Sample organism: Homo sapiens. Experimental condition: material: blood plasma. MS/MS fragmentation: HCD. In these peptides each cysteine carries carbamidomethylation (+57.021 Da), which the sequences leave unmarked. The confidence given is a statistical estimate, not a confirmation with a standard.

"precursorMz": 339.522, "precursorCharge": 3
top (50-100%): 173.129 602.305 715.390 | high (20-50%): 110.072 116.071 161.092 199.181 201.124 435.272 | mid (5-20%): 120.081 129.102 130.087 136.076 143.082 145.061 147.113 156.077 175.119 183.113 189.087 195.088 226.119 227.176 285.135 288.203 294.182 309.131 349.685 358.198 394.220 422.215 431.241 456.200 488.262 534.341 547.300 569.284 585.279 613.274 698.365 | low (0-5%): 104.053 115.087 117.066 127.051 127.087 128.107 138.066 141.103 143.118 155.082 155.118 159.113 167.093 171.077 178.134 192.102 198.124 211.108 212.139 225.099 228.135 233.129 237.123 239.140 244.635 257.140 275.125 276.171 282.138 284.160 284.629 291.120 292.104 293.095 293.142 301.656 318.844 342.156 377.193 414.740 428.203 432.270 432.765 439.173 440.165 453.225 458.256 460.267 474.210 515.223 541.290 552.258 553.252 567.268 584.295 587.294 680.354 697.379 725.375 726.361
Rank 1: TSLLNGHFK 99%
Protein match: Inter-alpha-trypsin inhibitor heavy chain H1 (ITIH1, P19827)
Species: Homo sapiens
Measured neutral mass: 1015.544 Da
Assignments:
110.072: imm. H
120.081: imm. F
129.102: y1-H2O
130.087: y1-NH3
147.113: y1
161.092: a2
167.093: internal GH-CO
171.077: b2-H2O
173.129: internal SL-CO
183.113: internal SL-H2O
189.087: b2
195.088: internal GH
199.181: internal LL-CO
201.124: internal SL
227.176: internal LL
228.135: internal LN
244.635: y4++
257.140: internal HF-CO
276.171: y2-H2O
284.160: b3-H2O
285.135: internal HF
293.142: y5-NH3++
294.182: y2
301.656: y5++
309.131: internal NGH
342.156: internal GHF
349.685: y6-NH3++
358.198: y6++
414.740: y7++
422.215: internal LNGH
431.241: y3
456.200: internal NGHF
458.256: y8++
488.262: y4
585.279: y5-NH3
602.305: y5
698.365: y6-NH3
715.390: y6